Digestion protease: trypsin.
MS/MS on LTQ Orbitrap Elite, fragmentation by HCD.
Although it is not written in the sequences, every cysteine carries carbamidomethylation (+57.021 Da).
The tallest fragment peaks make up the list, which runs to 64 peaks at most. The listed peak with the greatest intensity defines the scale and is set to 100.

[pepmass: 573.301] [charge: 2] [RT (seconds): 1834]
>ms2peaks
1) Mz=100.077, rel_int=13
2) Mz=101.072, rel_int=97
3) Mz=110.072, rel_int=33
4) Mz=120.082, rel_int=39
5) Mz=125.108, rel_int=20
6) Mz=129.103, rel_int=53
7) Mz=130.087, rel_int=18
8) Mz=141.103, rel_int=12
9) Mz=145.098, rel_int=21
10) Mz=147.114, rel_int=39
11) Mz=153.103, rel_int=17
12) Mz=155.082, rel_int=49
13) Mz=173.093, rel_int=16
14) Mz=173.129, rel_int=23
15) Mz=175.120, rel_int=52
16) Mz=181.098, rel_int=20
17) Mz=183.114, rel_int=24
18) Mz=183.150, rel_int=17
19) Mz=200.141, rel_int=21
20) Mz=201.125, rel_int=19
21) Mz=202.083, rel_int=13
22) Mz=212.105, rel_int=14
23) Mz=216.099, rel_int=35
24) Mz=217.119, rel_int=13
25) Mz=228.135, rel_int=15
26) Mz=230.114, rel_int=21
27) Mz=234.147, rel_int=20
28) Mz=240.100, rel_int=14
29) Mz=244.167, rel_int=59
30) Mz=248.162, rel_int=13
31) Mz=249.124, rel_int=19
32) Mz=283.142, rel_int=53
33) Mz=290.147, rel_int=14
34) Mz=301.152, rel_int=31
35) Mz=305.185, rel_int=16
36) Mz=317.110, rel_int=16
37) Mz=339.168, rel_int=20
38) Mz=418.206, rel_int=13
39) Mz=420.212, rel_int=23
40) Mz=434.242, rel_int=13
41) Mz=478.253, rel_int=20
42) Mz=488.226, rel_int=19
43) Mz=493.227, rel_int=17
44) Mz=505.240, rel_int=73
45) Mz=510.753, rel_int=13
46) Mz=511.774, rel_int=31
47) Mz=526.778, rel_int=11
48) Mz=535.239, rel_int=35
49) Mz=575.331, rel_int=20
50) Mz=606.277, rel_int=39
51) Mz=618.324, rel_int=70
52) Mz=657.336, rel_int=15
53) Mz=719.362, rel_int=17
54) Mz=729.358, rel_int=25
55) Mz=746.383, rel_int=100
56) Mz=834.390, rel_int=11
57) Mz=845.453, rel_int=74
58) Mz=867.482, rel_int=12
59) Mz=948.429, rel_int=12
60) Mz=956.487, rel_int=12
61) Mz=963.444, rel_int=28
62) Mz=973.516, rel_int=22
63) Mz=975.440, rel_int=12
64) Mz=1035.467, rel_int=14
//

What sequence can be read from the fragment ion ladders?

The uncharged mass of the precursor at m/z 573.301 (2+) is 1144.587 Da.

Start at 19.018 (water plus a proton) and follow the y series from the C-terminus:
y1 175.120: +156.102 = R
y2 290.147: +115.027 = D
y3 418.206: +128.059 = Q
y4 505.240: +87.034 = S
y5 618.324: +113.084 = L/I
y6 746.383: +128.059 = Q
y7 845.453: +99.070 = V
y8 973.516: +128.063 = Q
The whole peptide (MH+) lies 172.08 above the last y ion, matching a gap, perhaps A + T

Series: b; read from: N-terminus; start: a proton (1.007):
b2 173.093: +172.086 = a gap, perhaps A + T
b3 301.152: +128.059 = Q

The steps fix <172.086>QVQLSQDR, where a mass stands for residues that they leave open. Each L may be isoleucine.

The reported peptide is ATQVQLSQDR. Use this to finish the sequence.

AT weighs 172.085, for the gap of 172.086.
The whole peptide comes to 1144.584 Da, against 1144.587 measured.

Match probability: 99%
Fragment assignments:
175.120,y1
290.147,y2
418.206,y3
505.240,y4
618.324,y5
746.383,y6
845.453,y7
973.516,y8
173.093,b2
301.152,b3
729.358,y6-NH3
956.487,y8-NH3
478.253,y8-H2O++
155.082,b2-H2O
283.142,b3-H2O
145.098,a2
101.072,immonium Q